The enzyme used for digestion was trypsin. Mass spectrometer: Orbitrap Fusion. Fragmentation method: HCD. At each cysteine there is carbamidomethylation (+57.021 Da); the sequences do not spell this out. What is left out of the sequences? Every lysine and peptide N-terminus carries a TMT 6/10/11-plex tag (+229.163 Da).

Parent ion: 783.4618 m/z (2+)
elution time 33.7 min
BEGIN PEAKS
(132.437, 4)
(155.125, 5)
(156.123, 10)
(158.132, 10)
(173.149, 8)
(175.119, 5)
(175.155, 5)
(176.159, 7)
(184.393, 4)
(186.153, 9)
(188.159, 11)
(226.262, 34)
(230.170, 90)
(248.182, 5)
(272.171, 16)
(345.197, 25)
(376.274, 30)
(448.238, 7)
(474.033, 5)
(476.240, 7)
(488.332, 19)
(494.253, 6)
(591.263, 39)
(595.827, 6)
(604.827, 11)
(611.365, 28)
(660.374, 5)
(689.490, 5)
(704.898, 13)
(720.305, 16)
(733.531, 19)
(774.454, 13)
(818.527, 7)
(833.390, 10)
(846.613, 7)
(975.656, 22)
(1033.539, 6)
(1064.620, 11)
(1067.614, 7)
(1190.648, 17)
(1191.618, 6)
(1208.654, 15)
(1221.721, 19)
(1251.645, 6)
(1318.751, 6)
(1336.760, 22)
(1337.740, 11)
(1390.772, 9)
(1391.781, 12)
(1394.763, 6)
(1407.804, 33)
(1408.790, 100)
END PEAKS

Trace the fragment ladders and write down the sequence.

For precursor m/z 783.4618 and charge 2+: neutral mass 1564.909 Da.

y ladder, starting at 19.018 for water plus a proton, read from the C-terminus:
y1 376.274: +357.256 = K(+229.16)
y2 733.531: +357.257 = K(+229.16)
y3 846.613: +113.082 = L/I
y4 975.656: +129.043 = E
y6 1221.721: +246.065 = maybe D + M; order not shown
The whole peptide (MH+) lies 344.20 above the last y ion, matching D with the terminal +229.16

b ladder from the N-terminus, baseline proton = 1.007:
b1 345.197: +344.190 = D with the terminal +229.16
b2 476.240: +131.043 = M
b3 591.263: +115.023 = D
b4 720.305: +129.042 = E
b5 833.390: +113.085 = L/I
b6 1190.648: +357.258 = K(+229.16)
What is left from the last b ion to MH+ less water: 357.26 = K(+229.16)

The peptide in the match is DMDELKK, at 1564.910 Da by calculation. The ladders do not distinguish L from I.

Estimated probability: 0.99
Ion assignments: 230.170 (intact tag); 591.263 (b_3+); 376.274 (y_1+); 611.365 (y_6++); 345.197 (b_1+); 975.656 (y_4+); 733.531 (y_2+); 488.332 (y_4++); 1221.721 (y_6+); 1190.648 (b_6+); 720.305 (b_4+); 774.454 (p-H2O++); 833.390 (b_5+); 476.240 (b_2+); 448.238 (a_2+); 846.613 (y_3+); 595.827 (b_6++)